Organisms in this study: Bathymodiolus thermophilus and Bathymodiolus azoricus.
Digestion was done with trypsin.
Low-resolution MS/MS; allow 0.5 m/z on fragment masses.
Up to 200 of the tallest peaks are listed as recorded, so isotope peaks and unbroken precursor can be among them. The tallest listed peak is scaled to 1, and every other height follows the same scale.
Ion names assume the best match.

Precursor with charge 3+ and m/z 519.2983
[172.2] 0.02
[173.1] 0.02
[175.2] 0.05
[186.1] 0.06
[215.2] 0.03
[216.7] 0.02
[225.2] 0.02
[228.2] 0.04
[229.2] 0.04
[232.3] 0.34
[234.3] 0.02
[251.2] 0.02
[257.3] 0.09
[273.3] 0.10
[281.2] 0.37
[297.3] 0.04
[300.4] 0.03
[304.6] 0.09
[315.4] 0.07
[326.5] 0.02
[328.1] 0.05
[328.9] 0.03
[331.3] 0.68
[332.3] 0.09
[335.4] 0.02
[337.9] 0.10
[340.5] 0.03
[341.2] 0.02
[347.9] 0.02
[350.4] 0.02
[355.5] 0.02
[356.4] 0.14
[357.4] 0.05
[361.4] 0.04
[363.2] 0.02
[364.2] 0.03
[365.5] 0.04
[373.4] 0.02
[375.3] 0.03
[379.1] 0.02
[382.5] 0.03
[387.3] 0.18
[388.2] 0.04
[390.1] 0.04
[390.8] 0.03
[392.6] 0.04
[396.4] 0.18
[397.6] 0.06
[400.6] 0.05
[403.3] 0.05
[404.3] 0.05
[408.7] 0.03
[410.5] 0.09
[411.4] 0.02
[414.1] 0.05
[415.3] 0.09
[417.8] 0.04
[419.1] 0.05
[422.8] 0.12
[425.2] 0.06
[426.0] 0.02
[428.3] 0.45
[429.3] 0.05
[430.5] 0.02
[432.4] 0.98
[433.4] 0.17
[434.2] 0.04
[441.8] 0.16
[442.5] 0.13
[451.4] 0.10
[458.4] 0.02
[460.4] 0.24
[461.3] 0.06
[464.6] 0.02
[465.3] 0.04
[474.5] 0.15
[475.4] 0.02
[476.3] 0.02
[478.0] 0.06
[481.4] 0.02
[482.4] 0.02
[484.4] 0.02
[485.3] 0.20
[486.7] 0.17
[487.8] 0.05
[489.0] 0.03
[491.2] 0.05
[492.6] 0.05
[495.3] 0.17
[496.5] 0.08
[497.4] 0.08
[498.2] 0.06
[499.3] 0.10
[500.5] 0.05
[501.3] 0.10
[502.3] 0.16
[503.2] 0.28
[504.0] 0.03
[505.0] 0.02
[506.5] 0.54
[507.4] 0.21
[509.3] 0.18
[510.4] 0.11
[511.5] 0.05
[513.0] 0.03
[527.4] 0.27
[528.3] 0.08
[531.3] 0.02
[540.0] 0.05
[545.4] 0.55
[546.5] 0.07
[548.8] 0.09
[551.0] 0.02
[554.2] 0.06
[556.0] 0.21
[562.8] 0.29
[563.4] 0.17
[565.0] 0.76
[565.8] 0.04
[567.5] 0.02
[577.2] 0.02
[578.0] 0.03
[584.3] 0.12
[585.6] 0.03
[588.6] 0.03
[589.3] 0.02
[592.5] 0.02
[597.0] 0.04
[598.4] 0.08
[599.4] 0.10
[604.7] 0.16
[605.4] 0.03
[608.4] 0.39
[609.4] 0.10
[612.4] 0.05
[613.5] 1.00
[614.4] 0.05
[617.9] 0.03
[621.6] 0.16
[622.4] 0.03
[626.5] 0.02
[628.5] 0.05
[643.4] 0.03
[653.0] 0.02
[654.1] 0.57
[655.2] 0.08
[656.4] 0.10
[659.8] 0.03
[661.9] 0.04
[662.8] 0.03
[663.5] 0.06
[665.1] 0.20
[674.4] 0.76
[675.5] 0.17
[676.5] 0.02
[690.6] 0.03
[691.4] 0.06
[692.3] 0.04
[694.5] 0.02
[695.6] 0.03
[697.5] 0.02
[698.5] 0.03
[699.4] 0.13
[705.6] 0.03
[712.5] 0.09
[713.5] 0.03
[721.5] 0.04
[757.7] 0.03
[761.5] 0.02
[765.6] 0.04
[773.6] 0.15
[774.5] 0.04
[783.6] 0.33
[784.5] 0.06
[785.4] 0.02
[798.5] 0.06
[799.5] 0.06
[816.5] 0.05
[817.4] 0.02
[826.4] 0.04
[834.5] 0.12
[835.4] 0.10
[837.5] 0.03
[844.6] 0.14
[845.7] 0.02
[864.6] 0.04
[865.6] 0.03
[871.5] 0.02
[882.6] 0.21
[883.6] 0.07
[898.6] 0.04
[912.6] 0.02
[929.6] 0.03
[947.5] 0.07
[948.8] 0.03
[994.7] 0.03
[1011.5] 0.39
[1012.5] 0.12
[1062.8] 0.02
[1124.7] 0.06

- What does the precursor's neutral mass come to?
  Evaluating 3 × (m/z − 1.00728) gives 1554.873 Da.

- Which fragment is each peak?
  175.2: y1
228.2: b3
232.3: y2
273.3: y5^2+
315.4: b4
331.3: y3
337.9: y6^2+
387.3: y7^2+
415.3: y4-NH3
422.8: y8^2+
428.3: b5
429.3: b5 13C
432.4: y4
433.4: y4 13C
441.8: b10^2+
497.4: b11-H2O^2+
506.5: b11^2+
527.4: b6
528.3: b6 13C
545.4: y5
546.5: y5 13C
565.0: y11^2+
604.7: b13-H2O^2+
613.5: b13^2+
621.6: y12^2+
654.1: b14-H2O^2+
665.1: y13^2+
674.4: y6
675.5: y6 13C
712.5: b8
713.5: b8 13C
773.6: y7
774.5: y7 13C
783.6: b9
784.5: b9 13C
844.6: y8
845.7: y8 13C
882.6: b10
883.6: b10 13C
1011.5: b11
1012.5: b11 13C
1124.7: b12

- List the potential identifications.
  GGLSLVGQAVEITVGR - 99%

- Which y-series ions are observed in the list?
  y1, y2, y3, y4, y5, y6, y7, y8, y11, y12 and y13.